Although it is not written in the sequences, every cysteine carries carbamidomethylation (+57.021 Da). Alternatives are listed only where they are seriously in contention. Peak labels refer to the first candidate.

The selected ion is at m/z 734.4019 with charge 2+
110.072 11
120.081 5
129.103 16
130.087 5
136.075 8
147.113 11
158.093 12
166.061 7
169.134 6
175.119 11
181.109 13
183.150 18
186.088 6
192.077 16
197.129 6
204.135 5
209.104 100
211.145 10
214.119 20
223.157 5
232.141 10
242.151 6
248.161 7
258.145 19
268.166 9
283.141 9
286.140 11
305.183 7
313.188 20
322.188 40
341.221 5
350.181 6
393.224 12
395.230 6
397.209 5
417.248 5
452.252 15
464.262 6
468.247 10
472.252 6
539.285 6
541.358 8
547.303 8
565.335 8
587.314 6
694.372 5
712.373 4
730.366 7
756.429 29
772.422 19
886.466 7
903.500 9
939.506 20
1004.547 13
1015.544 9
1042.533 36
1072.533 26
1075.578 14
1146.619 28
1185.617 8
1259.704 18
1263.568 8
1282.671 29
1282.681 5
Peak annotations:
y1 +K 147.113
y4 +QAA 417.248
y7 +PLE 756.429
y8 +F 903.500
y8 2+ 452.252
y9 +T 1004.547
y10 +A 1075.578
y11 +A 1146.619
y12 +I 1259.704
b2 +AH 209.104
b3 +I 322.188
b4 +A 393.224
b5 +A 464.262
b7 +TF 712.373
y1-H2O 129.103
y1-NH3 130.087
y8-NH3 886.466
b6-H2O 547.303
b7-H2O 694.372
a2 181.109
PL-CO internal 183.150
PL internal 211.145
PLEQ internal 468.247
PLEQA internal 539.285
Imm-H 110.072
Imm-F 120.081
Peptide: AHIAATFPLEQAAK
Confidence: firm, 99%
Modified residues: none | Calculated monoisotopic mass: 1466.7882 Da | Error: +0.7 ppm | Intensity explained: 50% | Cleavages seen: 8 of 13 | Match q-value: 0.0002 | Protein: Quinone oxidoreductase 1 (qorA7, A0ABY3YZH9) | Protein positions: 297-310

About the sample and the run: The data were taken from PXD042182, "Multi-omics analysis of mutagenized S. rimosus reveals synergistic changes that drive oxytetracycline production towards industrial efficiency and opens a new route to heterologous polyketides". Organism: Streptomyces rimosus subsp. rimosus. Experimental condition: material: cells. The digest was prepared with trypsin. Measurements were performed with Q Exactive HF as the instrument. Fragments with a clear isotope pattern were recalculated as singly charged ions.